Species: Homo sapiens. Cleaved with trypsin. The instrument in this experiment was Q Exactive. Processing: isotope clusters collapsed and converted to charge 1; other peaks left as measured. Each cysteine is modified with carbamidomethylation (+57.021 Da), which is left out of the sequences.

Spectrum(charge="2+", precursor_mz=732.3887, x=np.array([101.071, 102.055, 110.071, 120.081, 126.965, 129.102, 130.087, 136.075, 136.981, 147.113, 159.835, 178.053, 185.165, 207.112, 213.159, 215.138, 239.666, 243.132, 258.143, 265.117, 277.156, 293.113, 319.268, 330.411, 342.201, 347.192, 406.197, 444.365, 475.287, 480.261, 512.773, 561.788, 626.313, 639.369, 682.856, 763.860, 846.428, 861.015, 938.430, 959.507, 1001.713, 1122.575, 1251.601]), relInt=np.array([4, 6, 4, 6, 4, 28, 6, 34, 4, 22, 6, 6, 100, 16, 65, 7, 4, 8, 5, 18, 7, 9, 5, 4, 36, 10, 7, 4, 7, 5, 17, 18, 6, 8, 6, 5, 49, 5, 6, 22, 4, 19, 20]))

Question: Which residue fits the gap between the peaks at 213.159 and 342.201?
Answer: The two peaks differ by 129.042; this matches glutamate (E), residue mass 129.043.

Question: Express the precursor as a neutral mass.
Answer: It comes to 1462.763 Da, via (m/z − 1.00728) × 2.

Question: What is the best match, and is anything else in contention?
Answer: {"VLEYLNQEKAEK": "secure"}

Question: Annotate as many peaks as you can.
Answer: immonium Q = 101.071 | immonium E = 102.055 | y1-H2O = 129.102 | y1-NH3 = 130.087 | immonium Y = 136.075 | y1 = 147.113 | a2 = 185.165 | b2 = 213.159 | internal LE-CO = 215.138 | internal LE = 243.132 | y2-H2O = 258.143 | internal EY-CO = 265.117 | internal YL = 277.156 | internal EY = 293.113 | b3 = 342.201 | y3 = 347.192 | internal LEY = 406.197 | y4 = 475.287 | y8++ = 480.261 | y9++ = 561.788 | y10++ = 626.313 | y11++ = 682.856 | y7 = 846.428 | y8 = 959.507 | y9 = 1122.575

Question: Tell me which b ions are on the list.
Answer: b2 and b3.